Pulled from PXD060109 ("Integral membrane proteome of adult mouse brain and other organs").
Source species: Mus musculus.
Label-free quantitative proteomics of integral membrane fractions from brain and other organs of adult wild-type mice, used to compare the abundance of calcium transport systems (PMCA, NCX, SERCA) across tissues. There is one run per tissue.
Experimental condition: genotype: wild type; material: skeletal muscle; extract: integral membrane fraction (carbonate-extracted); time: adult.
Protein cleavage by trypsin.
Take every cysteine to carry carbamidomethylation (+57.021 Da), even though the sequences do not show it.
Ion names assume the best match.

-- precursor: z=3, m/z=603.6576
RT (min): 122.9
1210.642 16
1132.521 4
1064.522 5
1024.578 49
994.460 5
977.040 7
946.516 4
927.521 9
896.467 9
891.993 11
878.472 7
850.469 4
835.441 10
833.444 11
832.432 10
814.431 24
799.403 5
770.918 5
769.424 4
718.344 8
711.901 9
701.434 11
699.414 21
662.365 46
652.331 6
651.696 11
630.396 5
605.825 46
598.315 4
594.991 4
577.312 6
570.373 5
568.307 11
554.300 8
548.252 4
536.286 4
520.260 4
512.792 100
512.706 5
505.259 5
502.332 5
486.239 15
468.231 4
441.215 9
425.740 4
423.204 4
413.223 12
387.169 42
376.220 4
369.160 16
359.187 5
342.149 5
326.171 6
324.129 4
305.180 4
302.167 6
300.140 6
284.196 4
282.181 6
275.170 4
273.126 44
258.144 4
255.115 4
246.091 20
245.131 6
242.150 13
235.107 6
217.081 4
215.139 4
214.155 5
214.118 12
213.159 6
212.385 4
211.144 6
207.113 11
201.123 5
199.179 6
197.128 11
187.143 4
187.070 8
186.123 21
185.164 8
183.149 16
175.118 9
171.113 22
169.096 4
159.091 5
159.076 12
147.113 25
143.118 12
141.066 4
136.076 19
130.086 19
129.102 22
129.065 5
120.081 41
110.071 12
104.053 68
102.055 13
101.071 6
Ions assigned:
147.113  y1 +K
570.373  y5
699.414  y6 +E
927.521  y8 +ID
1024.578  y9 +P
512.792  y9++
577.312  y10++ +E
1210.642  y11 +G
605.825  y11++
662.365  y12++ +I
711.901  y13++ +V
273.126  b2 +[Formyl]-IM
387.169  b3 +N
486.239  b4 +V
129.102  y1-H2O
130.086  y1-NH3
568.307  y10-H2O++
255.115  b2-H2O
369.160  b3-H2O
468.231  b4-H2O
718.344  b13-NH3++
245.131  a2
143.118  internal IG-CO
159.076  internal GE-CO
171.113  internal IG
183.149  internal PI-CO
185.164  internal VI-CO
186.123  internal NV-CO
187.070  internal GE
211.144  internal PI
213.159  internal VI
214.118  internal NV
246.091  internal MN
326.171  internal PID
102.055  imm. E
104.053  imm. M
Candidates, best first:
1. [Formyl]-IMNVIGEPIDERGPIK - leaning
Precursor neutral mass: 1807.951 Da